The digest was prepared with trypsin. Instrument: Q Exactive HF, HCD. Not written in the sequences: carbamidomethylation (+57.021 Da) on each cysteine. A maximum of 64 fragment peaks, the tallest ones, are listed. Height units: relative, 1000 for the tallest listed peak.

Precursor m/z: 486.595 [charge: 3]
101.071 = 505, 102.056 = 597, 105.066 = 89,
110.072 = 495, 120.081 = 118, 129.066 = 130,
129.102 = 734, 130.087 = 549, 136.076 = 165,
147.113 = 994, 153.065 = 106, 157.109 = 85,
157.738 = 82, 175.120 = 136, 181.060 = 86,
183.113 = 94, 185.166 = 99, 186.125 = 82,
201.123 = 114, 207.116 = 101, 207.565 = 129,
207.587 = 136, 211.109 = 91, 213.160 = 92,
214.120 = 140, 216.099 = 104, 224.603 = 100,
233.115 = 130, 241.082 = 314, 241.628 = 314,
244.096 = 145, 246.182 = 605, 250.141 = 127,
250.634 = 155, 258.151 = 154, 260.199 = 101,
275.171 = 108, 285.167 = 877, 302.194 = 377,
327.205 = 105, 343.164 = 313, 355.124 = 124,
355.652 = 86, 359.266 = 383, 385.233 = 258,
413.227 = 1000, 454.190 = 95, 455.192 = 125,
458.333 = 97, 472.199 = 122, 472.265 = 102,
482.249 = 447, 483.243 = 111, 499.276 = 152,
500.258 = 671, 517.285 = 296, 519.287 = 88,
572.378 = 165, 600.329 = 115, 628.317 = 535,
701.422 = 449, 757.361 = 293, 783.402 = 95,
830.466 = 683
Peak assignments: 147.113 [y1] | 246.182 [y2] | 359.266 [y3] | 458.333 [y4] | 572.378 [y5] | 701.422 [y6] | 830.466 [y7] | 285.167 [b2] | 413.227 [b3] | 207.116 [b3(2+)] | 500.258 [b4] | 250.634 [b4(2+)] | 628.317 [b5] | 757.361 [b6] | 129.102 [y1-H2O] | 130.087 [y1-NH3] | 482.249 [b4-H2O] | 241.628 [b4-H2O(2+)] | 385.233 [a3] | 472.265 [a4] | 185.166 [VI-CO internal] | 186.125 [NV-CO internal] | 213.160 [VI internal] | 214.120 [NV internal] | 216.099 [QS internal] | 327.205 [NVI internal] | 343.164 [ENV internal] | 101.071 [imm. Q] | 102.056 [imm. E]
Possible peptides:
1) RQQSQEENVIVK (confident, 99%)
Modifications: none
Formula: C60H104N20O22
Calculated mass: 1456.7634 Da
Matched intensity: 70%
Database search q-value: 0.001
Observed mass: 1456.763 Da
Order not shown by the fragments: R1-Q2